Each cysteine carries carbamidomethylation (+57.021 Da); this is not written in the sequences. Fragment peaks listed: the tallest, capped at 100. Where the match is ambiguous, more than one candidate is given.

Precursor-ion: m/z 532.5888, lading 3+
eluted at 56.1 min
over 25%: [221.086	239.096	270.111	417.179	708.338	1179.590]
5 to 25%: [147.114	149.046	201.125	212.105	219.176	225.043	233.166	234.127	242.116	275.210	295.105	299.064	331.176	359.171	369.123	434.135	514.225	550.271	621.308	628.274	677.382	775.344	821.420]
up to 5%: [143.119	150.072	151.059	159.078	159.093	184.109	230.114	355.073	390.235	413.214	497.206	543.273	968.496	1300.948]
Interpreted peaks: 147.114 is y1 +K | 275.210 is y2 +K | 390.235 is y3 +D | 550.271 is y4 +C | 621.308 is y5 +A | 708.338 is y6 +S | 821.420 is y7 +L | 968.496 is y8 +F | 1179.590 is y10 +PN | 270.111 is b2 +(+26)-EN | 417.179 is b3 +F | 514.225 is b4 +P | 628.274 is b5 +N | 775.344 is b6 +F | 497.206 is b4-NH3 | 242.116 is a2 | 159.078 is int(SA) | 184.109 is int(PN-CO) | 201.125 is int(LS) | 212.105 is int(PN) | 359.171 is int(NFP) | 434.135 is int(SACD)
Ranking:
* (+26)-ENFPNFLSACDKK	90%
Modified residues: an acetaldehyde adduct on the N-terminus; Precursor error: -0.3 ppm; Explained intensity: 67%; Cleavages seen: 11 of 12; Measured neutral mass: 1594.745 Da; Residues the ladder does not order: E1-N2

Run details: The sample was taken from Homo sapiens. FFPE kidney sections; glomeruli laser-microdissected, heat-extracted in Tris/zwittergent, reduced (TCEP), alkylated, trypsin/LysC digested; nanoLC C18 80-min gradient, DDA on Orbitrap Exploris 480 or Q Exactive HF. The sample: material: laser-microdissected glomeruli (FFPE kidney biopsy); clinical group: C3 glomerulonephritis. Proteolysis: trypsin.